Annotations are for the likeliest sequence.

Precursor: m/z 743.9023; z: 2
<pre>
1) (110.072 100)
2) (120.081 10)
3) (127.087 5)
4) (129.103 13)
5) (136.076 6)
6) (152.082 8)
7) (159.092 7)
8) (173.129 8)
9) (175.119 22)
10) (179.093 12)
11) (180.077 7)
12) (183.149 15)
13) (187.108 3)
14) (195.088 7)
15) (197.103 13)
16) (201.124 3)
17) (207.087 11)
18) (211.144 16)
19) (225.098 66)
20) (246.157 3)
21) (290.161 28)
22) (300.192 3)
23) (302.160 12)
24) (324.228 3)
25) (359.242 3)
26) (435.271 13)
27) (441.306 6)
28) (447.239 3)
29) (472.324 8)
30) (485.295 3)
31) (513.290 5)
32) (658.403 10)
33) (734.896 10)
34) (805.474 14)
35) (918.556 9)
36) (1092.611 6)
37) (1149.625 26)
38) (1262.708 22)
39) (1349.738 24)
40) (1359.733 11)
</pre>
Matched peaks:
| m/z | ion |
|---|---|
| 175.119 | y1 |
| 246.157 | y2 |
| 359.242 | y3 |
| 472.324 | y4 |
| 658.403 | y5 |
| 805.474 | y6 |
| 918.556 | y7 |
| 1092.611 | y8 |
| 1149.625 | y9 |
| 1262.708 | y10 |
| 1349.738 | y11 |
| 225.098 | b2 |
| 207.087 | b2-H2O |
| 197.103 | a2 |
| 734.896 | prec-H2O(2+) |
| 173.129 | SI-CO internal |
| 201.124 | SI internal |
| 447.239 | LFW internal |
| 110.072 | imm(H) |
| 120.081 | imm(F) |
| 159.092 | imm(W) |
Rank 1: HSIGC(+71.04)LFWLLAR, 0.90
Precursor error: -1.0 ppm | Explained intensity: 68% | Stretches of unproven order: none

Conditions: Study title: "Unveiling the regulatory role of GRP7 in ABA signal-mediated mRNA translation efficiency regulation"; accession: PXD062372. In terms of species, the sample is from Arabidopsis thaliana. Sample conditions: material: seedlings, 3 days old; strain: Col-0; genotype: pACTIN2::FLAG-eL18y transgenic; extract: anti-FLAG immunoprecipitate; method: in-gel digest, nanoLC-MS/MS Q Exactive. Digest: trypsin. Fragmentation by HCD.